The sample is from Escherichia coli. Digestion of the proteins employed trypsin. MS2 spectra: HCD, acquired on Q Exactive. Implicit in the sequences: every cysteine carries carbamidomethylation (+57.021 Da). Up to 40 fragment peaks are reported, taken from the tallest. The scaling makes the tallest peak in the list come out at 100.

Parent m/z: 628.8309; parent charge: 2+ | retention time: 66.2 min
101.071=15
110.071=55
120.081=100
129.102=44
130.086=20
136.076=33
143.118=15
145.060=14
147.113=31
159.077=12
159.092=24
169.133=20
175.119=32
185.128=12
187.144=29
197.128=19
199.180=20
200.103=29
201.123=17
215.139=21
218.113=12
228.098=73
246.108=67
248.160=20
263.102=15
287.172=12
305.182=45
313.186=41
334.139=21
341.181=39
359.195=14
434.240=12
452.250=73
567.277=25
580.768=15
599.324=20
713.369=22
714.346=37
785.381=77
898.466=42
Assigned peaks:
  120.081 F immonium
  785.381 y7
  228.098 b3-H2O
  452.250 y4
  246.108 b3
  305.182 y3
  129.102 y1-H2O
  898.466 y8
  341.181 b4-H2O
  714.346 y6
  147.113 y1
  187.144 TL-CO internal
  567.277 y5
  215.139 TL internal
  334.139 AFD internal
  130.086 y1-NH3
  248.160 y2
  197.128 TL-H2O internal
  263.102 FD internal
  359.195 b4
  145.060 b2
  218.113 a3
  434.240 y4-H2O
  159.077 GT internal
  185.128 LA internal
  287.172 y3-H2O
Proposed sequence: SGTLLAFDFGTK, probability 99%
PTMs: none | Mass error: +1.9 ppm | Share of listed intensity explained: 71% | Bonds covered: 10 of 11 | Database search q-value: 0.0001 | Organism: Escherichia coli